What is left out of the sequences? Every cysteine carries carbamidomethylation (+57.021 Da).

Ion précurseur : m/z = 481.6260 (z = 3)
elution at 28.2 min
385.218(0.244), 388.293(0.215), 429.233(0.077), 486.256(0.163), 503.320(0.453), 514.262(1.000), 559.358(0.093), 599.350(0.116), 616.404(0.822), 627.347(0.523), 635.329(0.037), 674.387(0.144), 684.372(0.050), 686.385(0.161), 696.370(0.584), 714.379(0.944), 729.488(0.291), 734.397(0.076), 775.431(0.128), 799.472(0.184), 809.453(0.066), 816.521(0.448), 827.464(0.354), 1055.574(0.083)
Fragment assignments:
385.22: b3
388.29: y3
429.23: internal SIID
503.32: y4
514.26: b4
599.35: a5
616.40: y5
627.35: b5
686.39: a6
696.37: b6-H2O
714.38: b6
729.49: y6
799.47: a7
809.45: b7-H2O
816.52: y7
827.46: b7
1055.57: b9
Leading candidate: RLDELSIIDLKK (prob. 99%)
Elemental formula: C64H115N17O20 | Theoretical neutral mass: 1441.8504 Da | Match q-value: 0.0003 | Order not fixed by the main ion series: R1-D3, L10-K12

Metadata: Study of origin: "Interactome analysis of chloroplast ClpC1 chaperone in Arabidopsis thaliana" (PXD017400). Species: Arabidopsis thaliana. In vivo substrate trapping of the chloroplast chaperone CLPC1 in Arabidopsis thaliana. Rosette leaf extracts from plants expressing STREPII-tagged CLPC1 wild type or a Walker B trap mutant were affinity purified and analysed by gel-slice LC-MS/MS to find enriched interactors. The sample: material: rosette leaf, StrepTactin affinity eluate. The peptides result from digestion with trypsin. These spectra were measured on Q Exactive.